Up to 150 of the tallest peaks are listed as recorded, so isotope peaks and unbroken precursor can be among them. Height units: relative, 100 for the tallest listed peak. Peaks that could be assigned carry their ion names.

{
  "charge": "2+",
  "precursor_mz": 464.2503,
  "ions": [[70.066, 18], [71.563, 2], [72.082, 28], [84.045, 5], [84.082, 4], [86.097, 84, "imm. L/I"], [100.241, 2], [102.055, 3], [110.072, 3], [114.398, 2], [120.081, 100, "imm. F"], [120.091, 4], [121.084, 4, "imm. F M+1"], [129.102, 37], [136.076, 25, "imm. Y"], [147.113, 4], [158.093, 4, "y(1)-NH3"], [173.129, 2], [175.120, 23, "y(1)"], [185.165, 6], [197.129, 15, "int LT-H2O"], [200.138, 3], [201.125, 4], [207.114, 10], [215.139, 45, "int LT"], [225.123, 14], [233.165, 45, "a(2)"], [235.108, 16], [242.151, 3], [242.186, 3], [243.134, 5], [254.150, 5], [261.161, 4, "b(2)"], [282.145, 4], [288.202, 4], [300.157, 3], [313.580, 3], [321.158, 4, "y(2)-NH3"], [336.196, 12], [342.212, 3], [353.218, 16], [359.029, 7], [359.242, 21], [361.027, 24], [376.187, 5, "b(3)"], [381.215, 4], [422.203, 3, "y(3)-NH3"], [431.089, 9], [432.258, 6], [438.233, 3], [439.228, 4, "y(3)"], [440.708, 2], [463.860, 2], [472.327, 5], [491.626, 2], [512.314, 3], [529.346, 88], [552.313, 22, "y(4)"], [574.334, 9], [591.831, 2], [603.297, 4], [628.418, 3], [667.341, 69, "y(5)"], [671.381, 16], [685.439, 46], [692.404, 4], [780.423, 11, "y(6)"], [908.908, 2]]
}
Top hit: FLDLTYR 99%
Modified residues: none | Share of listed intensity explained: 49% | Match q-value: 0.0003 | Observed mass: 926.486 Da

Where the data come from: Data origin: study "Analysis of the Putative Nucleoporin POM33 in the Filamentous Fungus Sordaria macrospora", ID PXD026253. The analysed material came from Sordaria macrospora. Sample conditions: material: mycelium; medium: biomalt maize medium (BMM), liquid; time: 3 days growth; extract: anti-TagRFP-T pulldown, in-gel tryptic digest. Digest: trypsin. Instrument = Q Exactive HF. The peak lists were processed by MaxQuant, which moves fragments of known charge to their 1+ m/z.